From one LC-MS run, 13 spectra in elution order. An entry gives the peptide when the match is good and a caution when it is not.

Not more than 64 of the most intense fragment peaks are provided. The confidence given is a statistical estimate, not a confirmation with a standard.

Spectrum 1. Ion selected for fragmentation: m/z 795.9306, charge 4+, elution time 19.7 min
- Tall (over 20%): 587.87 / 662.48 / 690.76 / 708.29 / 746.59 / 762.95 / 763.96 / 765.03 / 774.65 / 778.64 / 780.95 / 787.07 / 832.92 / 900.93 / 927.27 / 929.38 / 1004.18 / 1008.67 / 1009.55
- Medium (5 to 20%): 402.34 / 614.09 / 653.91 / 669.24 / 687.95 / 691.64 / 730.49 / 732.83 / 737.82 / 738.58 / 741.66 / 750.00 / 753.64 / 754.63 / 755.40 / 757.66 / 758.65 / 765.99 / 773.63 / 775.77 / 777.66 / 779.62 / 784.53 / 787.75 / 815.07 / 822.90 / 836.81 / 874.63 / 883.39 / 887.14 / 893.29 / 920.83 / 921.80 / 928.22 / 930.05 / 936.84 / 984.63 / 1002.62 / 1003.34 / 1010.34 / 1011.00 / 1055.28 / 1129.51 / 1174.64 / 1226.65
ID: (tmt)-GDTGAK(tmt)GEP(ox)GATGVQGPPGPAGEEGK(tmt)R (0.70); other (0.30)
Peak labels:
m/z 402.34: b2
m/z 587.87: b8^2+
m/z 614.09: y10^2+
m/z 662.48: y11^2+
m/z 787.75: b13^2+
m/z 832.92: y15^2+
m/z 874.63: y23^3+ or y16-H2O^2+
m/z 883.39: y16^2+
m/z 900.93: b15^2+
m/z 927.27: y25^3+
m/z 1004.18: y19^2+
m/z 1055.28: b19^2+
m/z 1129.51: y9
m/z 1174.64: b8
m/z 1226.65: y10

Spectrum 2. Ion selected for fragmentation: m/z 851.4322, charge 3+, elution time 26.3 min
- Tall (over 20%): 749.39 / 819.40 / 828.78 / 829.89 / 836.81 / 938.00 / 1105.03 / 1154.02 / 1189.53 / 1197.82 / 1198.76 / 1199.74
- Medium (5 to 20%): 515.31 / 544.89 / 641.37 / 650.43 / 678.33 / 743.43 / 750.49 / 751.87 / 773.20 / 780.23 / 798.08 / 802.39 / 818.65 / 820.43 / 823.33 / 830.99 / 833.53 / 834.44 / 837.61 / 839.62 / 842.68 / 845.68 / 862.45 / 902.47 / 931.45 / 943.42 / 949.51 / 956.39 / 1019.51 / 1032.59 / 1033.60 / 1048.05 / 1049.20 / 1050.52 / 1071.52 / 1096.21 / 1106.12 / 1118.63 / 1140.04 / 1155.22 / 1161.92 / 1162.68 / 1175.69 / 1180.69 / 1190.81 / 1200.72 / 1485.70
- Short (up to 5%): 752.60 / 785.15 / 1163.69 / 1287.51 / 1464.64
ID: no reliable match

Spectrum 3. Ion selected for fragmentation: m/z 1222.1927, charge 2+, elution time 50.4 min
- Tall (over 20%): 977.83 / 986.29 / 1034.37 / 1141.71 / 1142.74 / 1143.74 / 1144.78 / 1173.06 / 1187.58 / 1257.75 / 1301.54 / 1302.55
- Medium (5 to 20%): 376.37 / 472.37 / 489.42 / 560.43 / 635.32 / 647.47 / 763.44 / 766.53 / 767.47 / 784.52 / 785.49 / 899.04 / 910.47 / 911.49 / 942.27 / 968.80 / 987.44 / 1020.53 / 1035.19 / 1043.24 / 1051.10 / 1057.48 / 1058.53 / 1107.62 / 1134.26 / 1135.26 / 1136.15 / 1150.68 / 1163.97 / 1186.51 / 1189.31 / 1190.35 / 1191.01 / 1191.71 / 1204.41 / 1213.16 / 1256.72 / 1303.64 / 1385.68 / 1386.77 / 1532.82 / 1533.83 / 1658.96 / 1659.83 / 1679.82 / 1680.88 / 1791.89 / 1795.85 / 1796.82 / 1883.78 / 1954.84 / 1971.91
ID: (tmt)-IEYQFFEDK(tmt)HSAIK(tmt) picked at isotope +1 (0.90); (tmt)-IEYQ(deam)FFEDK(tmt)HSAIK(tmt) (0.05)
Deamidation and a 13C precursor both add about 1 Da.
Modifications: a TMT 6/10/11-plex tag on the N-terminus, a TMT 6/10/11-plex tag on K9 and a TMT 6/10/11-plex tag on K14
Peak labels, taking the likeliest candidate:
m/z 376.37: y1
m/z 472.37: b2 or y2-NH3
m/z 489.42: y2
m/z 560.43: y3
m/z 635.32: b3
m/z 647.47: y4
m/z 763.44: b4
m/z 766.53: y5-H2O
m/z 784.52: y5
m/z 910.47: b5
m/z 911.49: b5 isotope
m/z 986.29: y12^2+
m/z 1034.37: b13^2+
m/z 1057.48: b6
m/z 1058.53: b6 isotope
m/z 1141.71: y6
m/z 1186.51: b7
m/z 1256.72: y7
m/z 1301.54: b8
m/z 1385.68: y8
m/z 1532.82: y9
m/z 1658.96: b9
m/z 1679.82: y10
m/z 1795.85: b10

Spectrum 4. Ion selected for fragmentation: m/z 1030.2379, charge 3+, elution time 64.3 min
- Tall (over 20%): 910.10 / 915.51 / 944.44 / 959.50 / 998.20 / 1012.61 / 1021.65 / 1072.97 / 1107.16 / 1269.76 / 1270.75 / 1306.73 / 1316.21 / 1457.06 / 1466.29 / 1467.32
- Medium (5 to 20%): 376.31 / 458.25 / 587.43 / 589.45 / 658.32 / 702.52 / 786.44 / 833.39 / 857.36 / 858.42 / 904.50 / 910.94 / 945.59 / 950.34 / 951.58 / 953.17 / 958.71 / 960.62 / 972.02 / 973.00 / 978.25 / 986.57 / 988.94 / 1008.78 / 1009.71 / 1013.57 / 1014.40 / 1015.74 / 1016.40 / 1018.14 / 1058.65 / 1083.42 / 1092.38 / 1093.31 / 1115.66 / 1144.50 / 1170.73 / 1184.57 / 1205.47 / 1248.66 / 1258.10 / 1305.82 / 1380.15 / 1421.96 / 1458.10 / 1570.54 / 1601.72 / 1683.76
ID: (tmt)-VEMLMAPSK(tmt)EQ(deam)DVLLSHQDTK(tmt) picked at isotope +1 (0.50); (tmt)-VEMLMAPSK(tmt)EQDVLLSHQDTK(tmt) picked at isotope +2 (0.40); other (0.10)
Deamidation and a 13C precursor both add about 1 Da.
Peak labels, taking the likeliest candidate:
m/z 376.31: y1
m/z 458.25: b2
m/z 589.45: b3
m/z 702.52: b4
m/z 833.39: b5
m/z 857.36: y5
m/z 904.50: b6
m/z 910.10: b12^2+
m/z 944.44: y6
m/z 945.59: y6 isotope
m/z 959.50: b13^2+
m/z 1016.40: b14^2+
m/z 1072.97: b15^2+
m/z 1107.16: b16-H2O^2+
m/z 1170.73: y8
m/z 1184.57: b17^2+ or y17-H2O^2+
m/z 1248.66: b18^2+
m/z 1269.76: y9
m/z 1380.15: y20^2+

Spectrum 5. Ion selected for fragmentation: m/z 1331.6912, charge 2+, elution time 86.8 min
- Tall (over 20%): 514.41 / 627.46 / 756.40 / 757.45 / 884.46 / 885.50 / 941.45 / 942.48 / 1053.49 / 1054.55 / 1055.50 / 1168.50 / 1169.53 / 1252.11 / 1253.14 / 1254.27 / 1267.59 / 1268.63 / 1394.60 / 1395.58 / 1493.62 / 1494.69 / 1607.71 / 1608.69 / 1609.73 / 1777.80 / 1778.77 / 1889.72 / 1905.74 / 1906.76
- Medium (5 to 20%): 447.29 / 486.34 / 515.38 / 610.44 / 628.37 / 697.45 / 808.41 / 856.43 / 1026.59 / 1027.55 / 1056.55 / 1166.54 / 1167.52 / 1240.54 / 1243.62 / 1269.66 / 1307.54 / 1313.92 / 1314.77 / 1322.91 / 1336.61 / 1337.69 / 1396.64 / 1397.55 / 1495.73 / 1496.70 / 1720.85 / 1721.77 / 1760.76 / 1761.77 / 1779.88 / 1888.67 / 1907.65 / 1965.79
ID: (tmt)-HFIEQGINVC(nem)LC(nem)QSYAK(tmt) picked at isotope +1 (0.98)
Modifications: a TMT 6/10/11-plex tag on the N-terminus, N-ethylmaleimide on C10, N-ethylmaleimide on C12 and a TMT 6/10/11-plex tag on K17
Peak labels:
m/z 447.29: y2
m/z 486.34: a2
m/z 514.41: b2
m/z 515.38: b2 isotope
m/z 610.44: y3
m/z 627.46: b3
m/z 628.37: b3 isotope
m/z 697.45: y4
m/z 756.40: b4
m/z 808.41: y5-NH3
m/z 856.43: a5
m/z 884.46: b5
m/z 885.50: b5 isotope
m/z 941.45: b6
m/z 942.48: b6 isotope
m/z 1026.59: a7 or b14^2+
m/z 1053.49: y6
m/z 1054.55: b7
m/z 1055.50: b7 isotope
m/z 1166.54: y7
m/z 1167.52: y7 isotope
m/z 1168.50: b8
m/z 1169.53: b8 isotope
m/z 1267.59: b9
m/z 1268.63: b9 isotope
m/z 1322.91: prec-NH3^2+
m/z 1394.60: y8
m/z 1493.62: y9
m/z 1495.73: b10
m/z 1496.70: b10 isotope
m/z 1607.71: y10
m/z 1608.69: b11
m/z 1609.73: b11 isotope
m/z 1720.85: y11
m/z 1760.76: y12-NH3
m/z 1761.77: y12-NH3 isotope
m/z 1777.80: y12
m/z 1905.74: y13

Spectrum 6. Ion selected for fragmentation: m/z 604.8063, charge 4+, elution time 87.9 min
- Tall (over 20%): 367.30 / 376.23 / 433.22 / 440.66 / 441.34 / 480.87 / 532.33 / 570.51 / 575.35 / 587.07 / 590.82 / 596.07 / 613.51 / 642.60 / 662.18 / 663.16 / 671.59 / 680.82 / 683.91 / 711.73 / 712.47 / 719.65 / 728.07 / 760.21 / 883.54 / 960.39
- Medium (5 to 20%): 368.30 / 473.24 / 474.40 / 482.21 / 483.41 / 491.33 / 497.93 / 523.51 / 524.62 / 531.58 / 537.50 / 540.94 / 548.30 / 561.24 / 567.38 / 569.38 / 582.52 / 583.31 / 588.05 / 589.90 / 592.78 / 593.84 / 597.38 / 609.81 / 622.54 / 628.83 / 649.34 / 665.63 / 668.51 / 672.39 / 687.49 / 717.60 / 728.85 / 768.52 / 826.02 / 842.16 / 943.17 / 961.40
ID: (tmt)-VETPSHPGGVSEEFWERSR picked at isotope +1 (0.35); other (0.65)
Peak labels:
m/z 367.30: y5^2+
m/z 440.66: b6^2+ or y6^2+
m/z 596.07: b10^2+
m/z 613.51: y9^2+
m/z 719.65: y12^2+
m/z 768.52: y13^2+ or b13^2+
m/z 842.16: b14^2+

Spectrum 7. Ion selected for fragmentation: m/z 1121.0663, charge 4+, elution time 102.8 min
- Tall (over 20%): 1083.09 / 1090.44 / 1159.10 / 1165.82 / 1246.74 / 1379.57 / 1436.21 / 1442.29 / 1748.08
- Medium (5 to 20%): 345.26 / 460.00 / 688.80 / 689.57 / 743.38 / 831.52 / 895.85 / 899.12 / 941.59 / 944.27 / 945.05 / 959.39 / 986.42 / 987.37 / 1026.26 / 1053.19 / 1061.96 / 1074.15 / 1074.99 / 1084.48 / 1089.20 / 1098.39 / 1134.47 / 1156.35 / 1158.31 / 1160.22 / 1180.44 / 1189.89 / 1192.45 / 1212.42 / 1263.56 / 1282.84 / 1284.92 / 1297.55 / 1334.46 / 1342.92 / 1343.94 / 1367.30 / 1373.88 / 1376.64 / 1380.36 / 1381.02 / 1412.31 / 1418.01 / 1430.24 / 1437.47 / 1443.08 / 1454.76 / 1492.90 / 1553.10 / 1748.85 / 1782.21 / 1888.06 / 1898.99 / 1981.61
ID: (tmt)-N(deam)GEVLGWPENQWRPPLPDNYPEGIDLETDEAK(tmt)ADR picked at isotope +1 (0.90)
Modifications: a TMT 6/10/11-plex tag on the N-terminus, deamidation on N1 and a TMT 6/10/11-plex tag on K32
Peak labels:
m/z 345.26: b1
m/z 460.00: y6^2+
m/z 688.80: y10^2+
m/z 743.38: b5
m/z 831.52: y13^2+
m/z 899.12: b13^2+
m/z 944.27: y15^2+
m/z 986.42: b7
m/z 987.37: b7 isotope
m/z 1026.26: y16^2+
m/z 1074.15: y17-H2O^2+
m/z 1083.09: y17^2+
m/z 1090.44: y26^3+
m/z 1134.47: y8
m/z 1158.31: b18^2+
m/z 1165.82: y28^3+
m/z 1180.44: y19-NH3^2+ or y19-H2O^2+
m/z 1212.42: b9
m/z 1246.74: y30^3+
m/z 1263.56: y9
m/z 1297.55: b20^2+
m/z 1342.92: y22^2+
m/z 1376.64: y10
m/z 1379.57: y34^3+
m/z 1436.21: b34^3+
m/z 1437.47: b11-NH3
m/z 1454.76: b11
m/z 1553.10: b25^2+
m/z 1748.08: y28^2+
m/z 1782.21: b29^2+
m/z 1888.06: y15

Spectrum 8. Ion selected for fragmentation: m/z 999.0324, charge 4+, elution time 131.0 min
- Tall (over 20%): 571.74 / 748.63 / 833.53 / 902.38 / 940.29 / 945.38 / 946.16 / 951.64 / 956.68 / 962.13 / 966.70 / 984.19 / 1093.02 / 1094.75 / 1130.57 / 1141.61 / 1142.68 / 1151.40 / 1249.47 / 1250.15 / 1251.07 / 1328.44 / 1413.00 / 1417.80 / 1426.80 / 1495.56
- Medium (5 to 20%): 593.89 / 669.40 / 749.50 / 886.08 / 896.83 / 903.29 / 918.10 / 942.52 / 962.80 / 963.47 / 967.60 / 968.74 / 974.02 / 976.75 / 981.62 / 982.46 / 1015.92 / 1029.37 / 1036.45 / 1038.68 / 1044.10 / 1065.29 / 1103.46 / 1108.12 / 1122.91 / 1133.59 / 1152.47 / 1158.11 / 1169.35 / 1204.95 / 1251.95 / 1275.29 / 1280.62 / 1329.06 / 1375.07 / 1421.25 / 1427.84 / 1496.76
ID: (tmt)-NSGTFSSQIENTPVLC(nem)PFHLQPVPEPETVLK(tmt) picked at isotope +1 (0.40); (tmt)-N(deam)SGTFSSQIENTPVLC(nem)PFHLQPVPEPETVLK(tmt) (0.05); other (0.55)
Deamidation and a 13C precursor both add about 1 Da.
Peak labels, taking the likeliest candidate:
m/z 669.40: y10^2+
m/z 1065.29: b17^2+
m/z 1094.75: y16^2+
m/z 1141.61: y8
m/z 1142.68: y8 isotope
m/z 1151.40: b9 or y17^2+
m/z 1249.47: y19^2+
m/z 1280.62: b10
m/z 1328.44: b21^2+
m/z 1421.25: y22^2+
m/z 1495.56: b12
m/z 1496.76: b12 isotope

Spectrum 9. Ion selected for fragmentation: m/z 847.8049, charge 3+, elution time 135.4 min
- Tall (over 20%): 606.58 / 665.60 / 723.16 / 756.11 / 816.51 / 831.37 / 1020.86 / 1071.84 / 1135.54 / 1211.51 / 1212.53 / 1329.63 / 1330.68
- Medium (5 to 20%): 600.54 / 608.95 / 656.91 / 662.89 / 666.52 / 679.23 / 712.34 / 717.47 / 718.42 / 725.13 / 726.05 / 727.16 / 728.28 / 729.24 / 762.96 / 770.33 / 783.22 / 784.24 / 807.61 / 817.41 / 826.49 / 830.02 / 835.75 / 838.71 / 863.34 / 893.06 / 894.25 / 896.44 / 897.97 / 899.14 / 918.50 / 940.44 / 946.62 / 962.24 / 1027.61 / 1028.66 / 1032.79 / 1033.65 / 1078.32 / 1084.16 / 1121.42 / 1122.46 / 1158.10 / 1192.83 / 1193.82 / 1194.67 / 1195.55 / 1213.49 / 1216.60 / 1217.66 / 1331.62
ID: (tmt)-NIFIVTNGQIPSWLNLDNPR picked at isotope +1 (0.80); (tmt)-NIFIVTN(deam)GQIPSWLNLDNPR (0.05); other (0.15)
Deamidation and a 13C precursor both add about 1 Da.
Peak labels, taking the likeliest candidate:
m/z 606.58: y10^2+
m/z 662.89: y11^2+
m/z 665.60: b10^2+
m/z 717.47: b4
m/z 727.16: y12^2+
m/z 728.28: y6
m/z 729.24: y6 isotope
m/z 816.51: b5
m/z 817.41: b5 isotope
m/z 863.34: y15^2+
m/z 1027.61: y8
m/z 1078.32: b17^2+
m/z 1135.54: b18^2+
m/z 1211.51: y10
m/z 1216.60: b9
m/z 1329.63: b10
m/z 1330.68: b10 isotope

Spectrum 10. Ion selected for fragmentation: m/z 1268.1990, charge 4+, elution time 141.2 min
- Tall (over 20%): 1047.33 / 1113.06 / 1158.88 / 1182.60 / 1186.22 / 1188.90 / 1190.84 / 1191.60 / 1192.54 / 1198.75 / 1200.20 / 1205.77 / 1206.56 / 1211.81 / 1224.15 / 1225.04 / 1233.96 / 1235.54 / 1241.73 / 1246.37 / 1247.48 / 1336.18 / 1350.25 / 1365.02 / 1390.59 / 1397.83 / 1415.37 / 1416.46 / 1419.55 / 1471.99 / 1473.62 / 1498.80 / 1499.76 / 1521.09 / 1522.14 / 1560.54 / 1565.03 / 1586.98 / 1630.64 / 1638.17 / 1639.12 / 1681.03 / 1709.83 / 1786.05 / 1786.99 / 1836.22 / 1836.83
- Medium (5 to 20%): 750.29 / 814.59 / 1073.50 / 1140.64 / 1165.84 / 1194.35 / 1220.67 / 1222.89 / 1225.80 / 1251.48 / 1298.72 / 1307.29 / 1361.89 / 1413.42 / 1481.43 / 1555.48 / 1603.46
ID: (tmt)-ALSLSLSYSFVTPLTSMVITK(tmt)PEGQEQSQVAEK(tmt)PVEDESR picked at isotope +1 (0.90)
Modifications: a TMT 6/10/11-plex tag on the N-terminus, a TMT 6/10/11-plex tag on K21 and a TMT 6/10/11-plex tag on K33
Peak labels:
m/z 814.59: b6
m/z 1158.88: y27^3+
m/z 1186.22: y19^2+
m/z 1298.72: b10
m/z 1350.25: b21^2+
m/z 1365.02: y20^2+
m/z 1397.83: b11
m/z 1415.37: y21^2+
m/z 1471.99: y22^2+
m/z 1498.80: b12
m/z 1499.76: b12 isotope
m/z 1522.14: b36^3+
m/z 1555.48: b25^2+
m/z 1560.54: b37^3+
m/z 1586.98: y24^2+
m/z 1603.46: b38^3+
m/z 1630.64: y25^2+
m/z 1681.03: y26^2+
m/z 1786.05: y28^2+
m/z 1836.83: y29^2+

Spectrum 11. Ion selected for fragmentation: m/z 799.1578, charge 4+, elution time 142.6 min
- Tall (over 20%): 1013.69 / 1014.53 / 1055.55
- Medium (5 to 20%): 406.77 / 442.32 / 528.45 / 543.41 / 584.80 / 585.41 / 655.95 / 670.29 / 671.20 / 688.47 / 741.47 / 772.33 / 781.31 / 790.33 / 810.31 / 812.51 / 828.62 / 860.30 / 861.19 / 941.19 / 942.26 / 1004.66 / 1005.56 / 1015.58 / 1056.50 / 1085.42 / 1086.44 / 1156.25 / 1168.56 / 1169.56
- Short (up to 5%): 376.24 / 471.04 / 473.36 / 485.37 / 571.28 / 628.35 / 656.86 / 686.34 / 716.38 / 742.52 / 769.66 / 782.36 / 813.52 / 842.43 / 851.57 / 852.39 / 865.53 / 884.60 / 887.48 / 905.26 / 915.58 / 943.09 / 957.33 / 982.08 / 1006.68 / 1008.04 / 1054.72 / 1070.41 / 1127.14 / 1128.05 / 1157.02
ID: (tmt)-LDIGLAAGDIPVQYC(nem)PQPTN(deam)GMVYFR (0.75); other (0.25)
Peak labels:
m/z 406.77: b6^2+
m/z 442.32: b7^2+
m/z 543.41: y9^2+ or a3
m/z 571.28: b3
m/z 584.80: b10^2+
m/z 628.35: b4
m/z 655.95: y11^2+
m/z 741.47: b5
m/z 742.52: b5 isotope
m/z 772.33: y6
m/z 812.51: b6
m/z 813.52: b6 isotope
m/z 865.53: b7-H2O
m/z 887.48: y7
m/z 1004.66: y16-H2O^2+
m/z 1013.69: y16^2+
m/z 1055.55: b9
m/z 1056.50: b9 isotope
m/z 1085.42: y9
m/z 1086.44: y9 isotope
m/z 1156.25: y19^2+
m/z 1168.56: b10
m/z 1169.56: b10 isotope

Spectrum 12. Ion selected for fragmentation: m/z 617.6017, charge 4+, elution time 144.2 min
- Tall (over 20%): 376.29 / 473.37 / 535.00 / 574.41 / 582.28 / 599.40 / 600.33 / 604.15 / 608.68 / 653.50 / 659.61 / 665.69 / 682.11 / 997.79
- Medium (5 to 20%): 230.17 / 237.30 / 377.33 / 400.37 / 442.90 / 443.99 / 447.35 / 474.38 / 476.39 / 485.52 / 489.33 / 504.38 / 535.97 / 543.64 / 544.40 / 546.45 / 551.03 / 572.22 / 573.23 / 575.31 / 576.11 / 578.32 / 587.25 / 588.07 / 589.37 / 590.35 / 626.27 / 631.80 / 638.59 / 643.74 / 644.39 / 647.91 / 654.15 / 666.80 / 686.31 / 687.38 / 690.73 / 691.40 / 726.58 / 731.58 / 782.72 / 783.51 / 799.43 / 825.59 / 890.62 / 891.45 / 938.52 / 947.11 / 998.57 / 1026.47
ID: (tmt)-INDNLSTVSMFLNTLTPK(tmt) picked at isotope +1 (0.95); (tmt)-INDNLSTVSMFLN(deam)TLTPK(tmt) (0.05)
Deamidation and a 13C precursor both add about 1 Da.
Modifications: a TMT 6/10/11-plex tag on the N-terminus and a TMT 6/10/11-plex tag on K18
Peak labels, taking the likeliest candidate:
m/z 237.30: y2^2+
m/z 376.29: y1
m/z 377.33: y1 isotope
m/z 473.37: y2
m/z 474.38: y2 isotope
m/z 572.22: b3
m/z 574.41: y3
m/z 575.31: y3 isotope
m/z 587.25: b9^2+
m/z 686.31: b4
m/z 726.58: b11^2+
m/z 731.58: y11-H2O^2+
m/z 799.43: b5
m/z 890.62: b14^2+
m/z 947.11: b15^2+
m/z 997.79: b16^2+

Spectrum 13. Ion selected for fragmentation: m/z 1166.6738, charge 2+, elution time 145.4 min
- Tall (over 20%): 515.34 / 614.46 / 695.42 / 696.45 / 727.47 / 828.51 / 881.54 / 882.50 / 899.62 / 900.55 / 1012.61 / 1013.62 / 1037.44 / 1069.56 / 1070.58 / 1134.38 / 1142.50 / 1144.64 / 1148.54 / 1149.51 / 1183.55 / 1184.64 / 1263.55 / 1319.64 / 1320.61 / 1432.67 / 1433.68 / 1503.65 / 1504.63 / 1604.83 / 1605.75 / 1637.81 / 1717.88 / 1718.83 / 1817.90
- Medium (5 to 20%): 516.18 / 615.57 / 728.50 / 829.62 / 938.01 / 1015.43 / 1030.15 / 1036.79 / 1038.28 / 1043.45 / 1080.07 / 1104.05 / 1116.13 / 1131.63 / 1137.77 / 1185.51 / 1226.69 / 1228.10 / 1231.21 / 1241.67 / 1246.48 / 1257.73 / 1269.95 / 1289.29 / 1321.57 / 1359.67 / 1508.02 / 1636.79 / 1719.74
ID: (tmt)-TLAVITAIGNPLNEPLFYR picked at isotope +1 (0.90); (tmt)-TLAVITAIGN(deam)PLNEPLFYR (0.05)
Deamidation and a 13C precursor both add about 1 Da.
Modifications: a TMT 6/10/11-plex tag on the N-terminus
Peak labels, taking the likeliest candidate:
m/z 515.34: b3
m/z 516.18: b3 isotope
m/z 614.46: b4
m/z 615.57: b4 isotope
m/z 695.42: y5
m/z 727.47: b5
m/z 728.50: b5 isotope
m/z 828.51: b6
m/z 829.62: b6 isotope
m/z 881.54: b7-H2O
m/z 899.62: b7
m/z 900.55: b7 isotope
m/z 1012.61: b8
m/z 1069.56: b9
m/z 1131.63: y9-NH3
m/z 1148.54: y9
m/z 1183.55: b10
m/z 1319.64: y11
m/z 1432.67: y12
m/z 1503.65: y13
m/z 1504.63: y13 isotope
m/z 1508.02: b13
m/z 1604.83: y14
m/z 1636.79: b14
m/z 1717.88: y15

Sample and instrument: Material from Mus musculus was analysed. Digested with trypsin. Acquisition: CID on LTQ Orbitrap Velos. Low-resolution MS/MS; allow 0.5 m/z on fragment masses.